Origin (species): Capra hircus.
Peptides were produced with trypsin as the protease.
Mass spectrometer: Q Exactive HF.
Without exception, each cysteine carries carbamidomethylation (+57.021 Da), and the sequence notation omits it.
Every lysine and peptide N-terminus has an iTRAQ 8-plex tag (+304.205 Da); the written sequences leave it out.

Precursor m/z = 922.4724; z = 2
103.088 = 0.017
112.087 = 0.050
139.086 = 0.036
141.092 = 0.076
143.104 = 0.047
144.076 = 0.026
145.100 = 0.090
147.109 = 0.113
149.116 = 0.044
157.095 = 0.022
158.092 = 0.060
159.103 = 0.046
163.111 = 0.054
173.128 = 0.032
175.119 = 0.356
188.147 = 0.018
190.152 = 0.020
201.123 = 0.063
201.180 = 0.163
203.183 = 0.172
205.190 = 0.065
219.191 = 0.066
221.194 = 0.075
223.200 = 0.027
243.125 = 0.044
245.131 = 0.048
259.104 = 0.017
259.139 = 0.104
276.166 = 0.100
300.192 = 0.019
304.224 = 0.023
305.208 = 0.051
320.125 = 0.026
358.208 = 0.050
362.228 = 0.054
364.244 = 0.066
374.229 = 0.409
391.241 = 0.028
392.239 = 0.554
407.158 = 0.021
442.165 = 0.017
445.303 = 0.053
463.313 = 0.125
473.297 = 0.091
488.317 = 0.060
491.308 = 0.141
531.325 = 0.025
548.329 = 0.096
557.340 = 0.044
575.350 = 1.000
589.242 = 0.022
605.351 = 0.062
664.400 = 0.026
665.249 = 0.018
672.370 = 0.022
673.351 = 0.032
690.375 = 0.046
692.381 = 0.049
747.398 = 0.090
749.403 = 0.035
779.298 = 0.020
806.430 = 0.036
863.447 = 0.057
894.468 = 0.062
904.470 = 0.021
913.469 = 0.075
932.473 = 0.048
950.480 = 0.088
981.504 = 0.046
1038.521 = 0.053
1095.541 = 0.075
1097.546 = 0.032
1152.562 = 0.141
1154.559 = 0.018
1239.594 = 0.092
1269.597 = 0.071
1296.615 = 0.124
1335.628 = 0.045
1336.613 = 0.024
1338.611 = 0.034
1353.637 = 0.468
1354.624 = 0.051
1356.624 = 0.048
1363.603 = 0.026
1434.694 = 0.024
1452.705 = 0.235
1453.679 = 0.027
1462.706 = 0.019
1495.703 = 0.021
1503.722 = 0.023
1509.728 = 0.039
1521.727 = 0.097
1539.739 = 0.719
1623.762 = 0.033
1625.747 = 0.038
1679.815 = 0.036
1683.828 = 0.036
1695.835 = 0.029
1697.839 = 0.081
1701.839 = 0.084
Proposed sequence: SVGGSGGGSFGDSLVTR
Certainty: 99%
Mods: only the fixed ones
Monoisotopic mass: 1842.9379 Da
Mass error: -4.1 ppm
Matched intensity: 61%
Backbone bonds with an ion: 15 of 16
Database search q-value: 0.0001
Observed mass: 1842.930 Da
Order not shown by the fragments: L14-V15
Fragment matches: 175.119 y1; 276.166 y2; 488.317 y4; 575.350 y5; 690.375 y6; 747.398 y7; 894.468 y8; 981.504 y9; 1038.521 y10; 1095.541 y11; 1152.562 y12; 1239.594 y13; 1296.615 y14; 1353.637 y15; 1452.705 y16; 392.239 b1; 491.308 b2; 548.329 b3; 605.351 b4; 692.381 b5; 749.403 b6; 806.430 b7; 863.447 b8; 950.480 b9; 1097.546 b10; 1154.559 b11; 1269.597 b12; 1356.624 b13; 158.092 y1-NH3; 259.139 y2-NH3; 358.208 y3-NH3; 557.340 y5-H2O; 672.370 y6-H2O; 673.351 y6-NH3; 1335.628 y15-H2O; 1336.613 y15-NH3; 1434.694 y16-H2O; 473.297 b2-H2O; 932.473 b9-H2O; 1338.611 b13-H2O; 364.244 a1; 463.313 a2; 913.469 parent-H2O++; 157.095 int. VG; 173.128 int. SL-CO; 201.123 int. SL; 259.104 int. GGSG; 300.192 int. SLV; 320.125 int. FGD; 407.158 int. SFGD; 112.087 immonium R-NH3